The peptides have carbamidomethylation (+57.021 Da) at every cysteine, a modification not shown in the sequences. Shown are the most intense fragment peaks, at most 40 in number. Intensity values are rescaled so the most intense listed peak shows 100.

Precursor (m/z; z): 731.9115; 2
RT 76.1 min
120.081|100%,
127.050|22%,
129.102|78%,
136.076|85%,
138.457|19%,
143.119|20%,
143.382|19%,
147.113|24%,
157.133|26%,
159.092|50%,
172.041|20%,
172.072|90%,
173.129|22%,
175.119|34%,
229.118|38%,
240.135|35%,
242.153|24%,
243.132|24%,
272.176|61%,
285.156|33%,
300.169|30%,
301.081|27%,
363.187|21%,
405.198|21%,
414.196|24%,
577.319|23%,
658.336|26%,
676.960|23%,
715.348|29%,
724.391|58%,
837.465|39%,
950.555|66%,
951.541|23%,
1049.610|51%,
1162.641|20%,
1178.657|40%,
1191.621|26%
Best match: GNLEVLLFTIQ[Deamidated]SK
Conf.: probable
Other possibilities: n/a
Modifications: deamidation on Q11
Molecular formula: C67H111N15O21
Monoisotopic mass: 1461.8079 Da
Error: +0.4 ppm
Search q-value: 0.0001
Order not shown by the fragments: G1-N2, T9-I10, Q11-S12
Assigned peaks: 147.11 (y1+); 363.19 (y3+); 577.32 (y5+); 724.39 (y6+); 837.47 (y7+); 950.56 (y8+); 1049.61 (y9+); 1178.66 (y10+); 172.07 (b2+); 285.16 (b3+); 414.20 (b4+); 129.10 (y1-H2O+); 229.12 (internal EV); 243.13 (internal LE); 120.08 (immonium F)

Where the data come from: Taxonomy: Homo sapiens. Sample conditions: material: laser-microdissected glomeruli (FFPE kidney biopsy). The digesting enzyme was trypsin.